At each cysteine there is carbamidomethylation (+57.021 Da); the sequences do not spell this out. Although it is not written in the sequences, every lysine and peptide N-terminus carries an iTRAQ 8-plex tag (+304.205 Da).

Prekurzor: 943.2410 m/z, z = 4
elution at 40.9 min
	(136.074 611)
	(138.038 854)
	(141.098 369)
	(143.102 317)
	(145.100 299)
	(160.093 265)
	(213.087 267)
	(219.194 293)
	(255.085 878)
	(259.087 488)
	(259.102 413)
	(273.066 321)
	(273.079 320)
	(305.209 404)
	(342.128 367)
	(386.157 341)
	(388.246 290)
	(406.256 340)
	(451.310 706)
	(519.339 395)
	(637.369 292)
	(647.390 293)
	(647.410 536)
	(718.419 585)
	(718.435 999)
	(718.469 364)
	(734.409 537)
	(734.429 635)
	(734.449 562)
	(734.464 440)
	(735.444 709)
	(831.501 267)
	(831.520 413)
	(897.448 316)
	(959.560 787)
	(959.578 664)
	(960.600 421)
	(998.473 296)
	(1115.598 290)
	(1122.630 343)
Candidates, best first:
#1 TLQALQYVQENPDEVCPAGWKPGEK (good, 90%)
Theoretical neutral mass: 3768.9913 Da
Precursor mass error: -15.0 ppm
Explained intensity: 37%
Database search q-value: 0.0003
Observed mass: 3768.935 Da
Fragment ions:
	(136.074 611) Y immonium
	(138.038 854) unknown
	(141.098 369) unknown
	(143.102 317) unknown
	(145.100 299) unknown
	(160.093 265) unknown
	(213.087 267) unknown
	(219.194 293) unknown
	(255.085 878) unknown
	(259.087 488) unknown
	(259.102 413) unknown
	(273.066 321) unknown
	(273.079 320) unknown
	(305.209 404) cleaved tag
	(342.128 367) int. PDE
	(386.157 341) unknown
	(388.246 290) unknown
	(406.256 340) b1
	(451.310 706) y1
	(519.339 395) b2
	(637.369 292) y3
	(647.390 293) unknown
	(647.410 536) b3
	(718.419 585) unknown
	(718.435 999) b4
	(718.469 364) unknown
	(734.409 537) unknown
	(734.429 635) y4
	(734.449 562) unknown
	(734.464 440) unknown
	(735.444 709) unknown
	(831.501 267) unknown
	(831.520 413) b5
	(897.448 316) unknown
	(959.560 787) unknown
	(959.578 664) b6
	(960.600 421) unknown
	(998.473 296) unknown
	(1115.598 290) unknown
	(1122.630 343) b7

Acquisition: The specimen is from Arachis hypogaea. Sample conditions: run type: fraction series; material: shell; extract: high-pH reversed-phase peptide fraction; itraq channels: mixed treatment conditions. Protease: trypsin. The peptides were measured on TripleTOF 5600.